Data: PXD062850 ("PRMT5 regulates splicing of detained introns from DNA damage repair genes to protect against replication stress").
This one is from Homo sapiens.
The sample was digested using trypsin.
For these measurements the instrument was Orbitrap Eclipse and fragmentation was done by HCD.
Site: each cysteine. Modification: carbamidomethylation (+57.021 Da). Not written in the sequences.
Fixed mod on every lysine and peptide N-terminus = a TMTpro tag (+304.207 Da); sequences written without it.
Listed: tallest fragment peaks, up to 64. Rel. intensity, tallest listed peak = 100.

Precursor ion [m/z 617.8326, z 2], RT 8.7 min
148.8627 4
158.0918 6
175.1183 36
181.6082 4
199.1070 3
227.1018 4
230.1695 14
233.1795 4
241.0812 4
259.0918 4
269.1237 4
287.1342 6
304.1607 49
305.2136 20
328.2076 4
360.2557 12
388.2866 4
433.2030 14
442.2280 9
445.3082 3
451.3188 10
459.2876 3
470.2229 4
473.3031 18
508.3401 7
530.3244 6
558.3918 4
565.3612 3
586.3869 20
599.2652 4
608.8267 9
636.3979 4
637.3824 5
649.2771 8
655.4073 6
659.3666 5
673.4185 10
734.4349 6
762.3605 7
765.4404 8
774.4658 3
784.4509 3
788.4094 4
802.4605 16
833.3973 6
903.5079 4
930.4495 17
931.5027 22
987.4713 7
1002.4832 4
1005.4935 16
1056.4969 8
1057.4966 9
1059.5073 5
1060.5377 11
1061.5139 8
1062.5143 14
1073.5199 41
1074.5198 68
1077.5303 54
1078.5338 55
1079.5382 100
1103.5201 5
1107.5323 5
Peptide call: PALSEEER
Posterior probability: 0.99
Mods: only the fixed ones; Error: -1.6 ppm; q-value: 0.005; Neutral mass: 1233.651 Da; Residues the ladder does not order: none
Annotated peaks:
148.8627 4 none
158.0918 6 y1-17
175.1183 36 y1
181.6082 4 none
199.1070 3 none
227.1018 4 none
230.1695 14 none
233.1795 4 none
241.0812 4 none
259.0918 4 none
269.1237 4 none
287.1342 6 y2-17
304.1607 49 y2
305.2136 20 cleaved tag
328.2076 4 none
360.2557 12 none
388.2866 4 none
433.2030 14 y3
442.2280 9 none
445.3082 3 a2
451.3188 10 none
459.2876 3 none
470.2229 4 none
473.3031 18 b2
508.3401 7 none
530.3244 6 none
558.3918 4 a3
565.3612 3 none
586.3869 20 b3
599.2652 4 none
608.8267 9 precursor-18^2
636.3979 4 none
637.3824 5 none
649.2771 8 y5
655.4073 6 b4-18
659.3666 5 none
673.4185 10 b4
734.4349 6 none
762.3605 7 y6
765.4404 8 none
774.4658 3 a5
784.4509 3 b5-18
788.4094 4 none
802.4605 16 b5
833.3973 6 y7
903.5079 4 a6
930.4495 17 none
931.5027 22 b6
987.4713 7 none
1002.4832 4 none
1005.4935 16 none
1056.4969 8 none
1057.4966 9 none
1059.5073 5 none
1060.5377 11 b7
1061.5139 8 none
1062.5143 14 none
1073.5199 41 none
1074.5198 68 none
1077.5303 54 none
1078.5338 55 none
1079.5382 100 none
1103.5201 5 none
1107.5323 5 none